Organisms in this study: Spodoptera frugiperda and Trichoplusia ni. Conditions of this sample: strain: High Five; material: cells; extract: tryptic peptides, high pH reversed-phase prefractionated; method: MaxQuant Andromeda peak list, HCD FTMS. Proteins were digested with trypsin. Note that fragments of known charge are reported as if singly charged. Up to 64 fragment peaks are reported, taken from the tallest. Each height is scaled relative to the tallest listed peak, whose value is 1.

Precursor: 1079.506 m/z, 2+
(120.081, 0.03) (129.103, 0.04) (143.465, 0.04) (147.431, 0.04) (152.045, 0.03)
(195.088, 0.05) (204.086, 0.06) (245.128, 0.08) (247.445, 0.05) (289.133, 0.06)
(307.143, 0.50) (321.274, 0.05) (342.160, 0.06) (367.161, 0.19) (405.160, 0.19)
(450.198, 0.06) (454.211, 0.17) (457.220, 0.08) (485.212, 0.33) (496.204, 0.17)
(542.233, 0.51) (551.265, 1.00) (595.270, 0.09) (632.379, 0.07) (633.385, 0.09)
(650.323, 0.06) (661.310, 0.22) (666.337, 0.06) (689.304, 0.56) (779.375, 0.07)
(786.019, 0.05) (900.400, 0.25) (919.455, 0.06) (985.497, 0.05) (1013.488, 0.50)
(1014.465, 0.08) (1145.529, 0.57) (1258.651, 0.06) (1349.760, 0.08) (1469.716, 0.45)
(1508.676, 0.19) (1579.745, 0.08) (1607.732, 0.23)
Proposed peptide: [+42.0106]-SAFHGFPNLPGPDEVPFC[+57.0215]K
Match probability: 99%
Formula: C100H140N24O28S
Theoretical neutral mass: 2156.9990 Da
Bond coverage: 10 of 18
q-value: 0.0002
Protein: Aladin-like (LOC113499421, A0A7E5W4V7)
Position in protein: 2-20
Species: Trichoplusia ni
Precursor neutral mass: 2156.997 Da
Order taken from the database: S1-H4, P7-N8, P10-D13, C18-K19
Peak assignments:
120.08  F immonium
129.10  y1-H2O
195.09  internal HG
245.13  internal FP
289.13  y2-H2O
307.14  y2
367.16  internal PGPD
405.16  internal PFC[+57.0215]
454.21  y3
457.22  a4
485.21  b4
496.20  internal PGPDE
542.23  b5
551.27  y4
595.27  internal PGPDEV
650.32  y5
661.31  a6
689.30  b6
779.38  y6
900.40  b8
1013.49  b9
1145.53  y10
1469.72  y13
1508.68  b14
1579.75  a15
1607.73  b15